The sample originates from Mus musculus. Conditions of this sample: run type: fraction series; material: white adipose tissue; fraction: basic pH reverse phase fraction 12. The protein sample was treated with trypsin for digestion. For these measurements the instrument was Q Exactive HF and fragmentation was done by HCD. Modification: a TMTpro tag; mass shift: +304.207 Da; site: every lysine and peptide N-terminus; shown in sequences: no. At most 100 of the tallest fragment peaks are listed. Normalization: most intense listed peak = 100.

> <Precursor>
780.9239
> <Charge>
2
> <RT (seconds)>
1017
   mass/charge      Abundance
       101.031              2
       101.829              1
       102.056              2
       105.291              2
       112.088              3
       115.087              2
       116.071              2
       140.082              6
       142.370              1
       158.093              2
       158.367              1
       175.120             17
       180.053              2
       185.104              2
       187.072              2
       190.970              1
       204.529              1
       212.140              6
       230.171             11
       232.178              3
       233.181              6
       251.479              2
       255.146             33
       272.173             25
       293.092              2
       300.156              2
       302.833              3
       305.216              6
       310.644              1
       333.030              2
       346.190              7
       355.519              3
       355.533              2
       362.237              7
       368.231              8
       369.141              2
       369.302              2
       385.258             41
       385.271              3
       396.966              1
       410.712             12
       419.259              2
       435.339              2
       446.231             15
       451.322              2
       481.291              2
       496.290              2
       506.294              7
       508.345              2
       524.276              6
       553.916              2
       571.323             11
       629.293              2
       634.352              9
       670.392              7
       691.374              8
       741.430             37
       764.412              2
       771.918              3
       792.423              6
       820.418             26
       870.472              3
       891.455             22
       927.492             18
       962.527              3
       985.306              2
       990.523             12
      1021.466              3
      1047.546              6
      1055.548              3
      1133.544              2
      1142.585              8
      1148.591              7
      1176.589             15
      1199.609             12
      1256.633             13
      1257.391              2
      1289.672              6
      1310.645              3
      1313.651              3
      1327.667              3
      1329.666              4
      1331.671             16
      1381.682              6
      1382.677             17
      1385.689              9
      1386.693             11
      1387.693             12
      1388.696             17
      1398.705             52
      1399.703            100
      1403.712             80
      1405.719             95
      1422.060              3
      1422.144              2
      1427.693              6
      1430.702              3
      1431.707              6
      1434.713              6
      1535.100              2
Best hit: GGSQGEAVGELPR
Estimated confidence: high
Other candidates: none in contention
Mods: only the fixed ones; Molecular formula: C59[13C]7H110N18[15N]2O23; Mass error: +6.7 ppm; Bonds covered: 12 of 12; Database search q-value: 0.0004; Source protein: 2',3'-cyclic-nucleotide 3'-phosphodiesterase (Cnp, P16330); Position in protein: 356-368; Residues whose order the peaks leave open: none
Peak identities: 102.056 = immonium E; 112.088 = immonium R-NH3; 158.093 = y1-NH3; 175.120 = y1; 255.146 = y2-NH3; 272.173 = y2; 300.156 = internal-EAV; 305.216 = intact tag; 362.237 = b1; 368.231 = y3-NH3; 385.258 = y3; 419.259 = b2; 496.290 = y4-H2O; 506.294 = b3; 571.323 = y5; 634.352 = b4; 670.392 = y6; 691.374 = b5; 741.430 = y7; 771.918 = p-H2O 2+; 792.423 = a6; 820.418 = b6; 870.472 = y8; 891.455 = b7; 927.492 = y9; 962.527 = a8; 990.523 = b8; 1047.546 = b9; 1055.548 = y10; 1142.585 = y11; 1148.591 = a10; 1176.589 = b10; 1199.609 = y12; 1289.672 = b11